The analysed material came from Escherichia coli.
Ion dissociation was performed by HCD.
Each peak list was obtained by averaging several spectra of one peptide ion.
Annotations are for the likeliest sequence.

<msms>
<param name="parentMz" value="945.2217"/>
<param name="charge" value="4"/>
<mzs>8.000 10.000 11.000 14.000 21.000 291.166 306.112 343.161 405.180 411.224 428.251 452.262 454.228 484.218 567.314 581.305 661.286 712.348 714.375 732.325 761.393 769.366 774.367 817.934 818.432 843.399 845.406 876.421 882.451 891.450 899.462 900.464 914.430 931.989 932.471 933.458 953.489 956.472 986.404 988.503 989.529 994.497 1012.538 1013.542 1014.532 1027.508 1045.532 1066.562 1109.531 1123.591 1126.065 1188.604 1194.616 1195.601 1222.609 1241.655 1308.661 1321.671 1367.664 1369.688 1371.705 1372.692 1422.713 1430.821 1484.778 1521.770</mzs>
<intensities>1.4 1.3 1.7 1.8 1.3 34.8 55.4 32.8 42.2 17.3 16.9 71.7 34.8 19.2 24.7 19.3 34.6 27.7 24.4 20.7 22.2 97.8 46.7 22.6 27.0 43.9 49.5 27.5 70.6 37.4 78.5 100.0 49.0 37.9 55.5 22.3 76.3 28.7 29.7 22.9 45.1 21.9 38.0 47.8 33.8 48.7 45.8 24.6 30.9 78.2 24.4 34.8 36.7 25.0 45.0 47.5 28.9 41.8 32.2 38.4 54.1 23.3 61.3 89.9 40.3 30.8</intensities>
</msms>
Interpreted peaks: [(452.262, "y4"), (581.305, "y5 +E"), (712.348, "y6 +M"), (769.366, "y7 +G"), (882.451, "y8 +L"), (953.489, "y9 +A"), (1066.562, "y10 +L"), (1123.591, "y11 +G"), (1194.616, "y12 +A"), (1308.661, "y13 +N"), (1422.713, "y14 +N"), (1521.770, "y15 +V"), (761.393, "y15++"), (817.934, "y16++ +L"), (931.989, "y18++ +DI"), (661.286, "b6"), (774.367, "b7 +L"), (845.406, "b8 +A"), (1045.532, "b10 +SL"), (914.430, "b9-H2O"), (1027.508, "b10-H2O"), (1195.601, "b12-H2O"), (343.161, "internal NID"), (411.224, "internal LPAE"), (484.218, "internal PAEW"), (818.432, "y16++ M+1")]
Candidates, best first: {"AAIEEM[+15.9949]LASLPAEWC[+57.0215]NIDILVNNAGLALGMEPAHK": "99%"}
Modifications: oxidation on M6 and carbamidomethylation on C15 | Chemical formula: C165H265N43O52S3 | Explained intensity: 44% | Backbone bonds with an ion: 18 of 34 | From protein: NADP-dependent 3-hydroxy acid dehydrogenase YdfG (ydfG, P39831) | Position in protein: 59-93 | Species: Escherichia coli | Order not shown by the fragments: A1-M6, S9-L10, P11-I17, D18-I19, P32-K35